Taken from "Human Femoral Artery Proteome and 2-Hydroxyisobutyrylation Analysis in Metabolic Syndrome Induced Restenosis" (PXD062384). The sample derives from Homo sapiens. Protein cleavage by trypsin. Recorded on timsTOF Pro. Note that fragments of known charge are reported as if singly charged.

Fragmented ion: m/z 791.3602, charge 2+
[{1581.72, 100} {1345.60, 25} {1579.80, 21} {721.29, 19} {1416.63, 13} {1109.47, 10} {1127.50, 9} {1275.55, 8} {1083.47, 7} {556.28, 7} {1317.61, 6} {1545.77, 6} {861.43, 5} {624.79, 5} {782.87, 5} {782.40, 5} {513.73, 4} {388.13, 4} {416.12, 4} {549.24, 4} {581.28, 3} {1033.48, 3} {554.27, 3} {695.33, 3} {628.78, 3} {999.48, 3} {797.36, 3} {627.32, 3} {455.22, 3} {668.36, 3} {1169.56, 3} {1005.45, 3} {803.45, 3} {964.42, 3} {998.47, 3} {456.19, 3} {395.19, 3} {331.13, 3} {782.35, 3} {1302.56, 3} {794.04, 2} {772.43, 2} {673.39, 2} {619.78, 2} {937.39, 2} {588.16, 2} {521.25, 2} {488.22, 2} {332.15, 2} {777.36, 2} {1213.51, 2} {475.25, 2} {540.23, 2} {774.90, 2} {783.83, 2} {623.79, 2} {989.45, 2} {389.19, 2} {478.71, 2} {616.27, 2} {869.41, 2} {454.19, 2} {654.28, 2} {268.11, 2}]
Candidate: YTFHGDPHATFAAF (prob. 0.99)
Calculated mass: 1580.7048 Da
Precursor mass error: +0.6 ppm
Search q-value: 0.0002
Organism: Homo sapiens
Observed mass: 1580.706 Da
Cleavage: one end was not made by the enzyme
Residues whose order the peaks leave open: Y1-T2, F3-H4, G5-D6, P7-H8, F11-A12
Fragment ions: y5 (556.28), y6 (627.32), y8 (861.43), y10 (1033.48), y12 (1317.61), b4 (549.24), b6 (721.29), b9 2+ (513.73), b10 (1127.50), b12 (1345.60), b13 (1416.63), b8-H2O (937.39), b10-H2O (1109.47), b11-H2O 2+ (628.78), a4 (521.25), prec-H2O 2+ (782.35), prec (1581.72)